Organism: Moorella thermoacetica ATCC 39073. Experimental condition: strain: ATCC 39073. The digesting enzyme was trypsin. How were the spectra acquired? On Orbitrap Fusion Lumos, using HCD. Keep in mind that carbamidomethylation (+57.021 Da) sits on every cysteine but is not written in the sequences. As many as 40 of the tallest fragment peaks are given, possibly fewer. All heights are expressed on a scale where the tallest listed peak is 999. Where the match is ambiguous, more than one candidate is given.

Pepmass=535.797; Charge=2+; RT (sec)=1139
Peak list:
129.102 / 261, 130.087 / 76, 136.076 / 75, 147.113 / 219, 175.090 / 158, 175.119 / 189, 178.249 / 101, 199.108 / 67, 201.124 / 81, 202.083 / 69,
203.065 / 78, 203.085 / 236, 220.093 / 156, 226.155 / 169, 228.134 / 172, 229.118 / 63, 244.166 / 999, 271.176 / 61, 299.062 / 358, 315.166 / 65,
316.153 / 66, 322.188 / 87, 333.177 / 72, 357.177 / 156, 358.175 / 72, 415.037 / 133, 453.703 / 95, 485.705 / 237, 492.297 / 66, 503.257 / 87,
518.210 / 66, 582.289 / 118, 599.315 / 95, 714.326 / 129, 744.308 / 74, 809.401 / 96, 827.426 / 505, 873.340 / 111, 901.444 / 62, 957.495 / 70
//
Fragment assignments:
y_1 +K: 147.11
y_2 +P: 244.17
y_8: 957.50
b_2 +ID: 229.12
b_3 +Q: 357.18
b_7: 827.43
y_1-H2O: 129.10
y_1-NH3: 130.09
y_2-H2O: 226.16
a_2: 201.12
internal NKD: 358.18
Sequence: IDQLNKDPK (0.99)
Share of listed intensity explained: 44%; Bonds covered: 5 of 8; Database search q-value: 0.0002; From protein: Bifunctional protein FolD (folD, Q2RIB4); Protein positions: 82-90; Organism: Moorella thermoacetica; Neutral mass: 1069.579 Da; Cleavage: one end was not made by the enzyme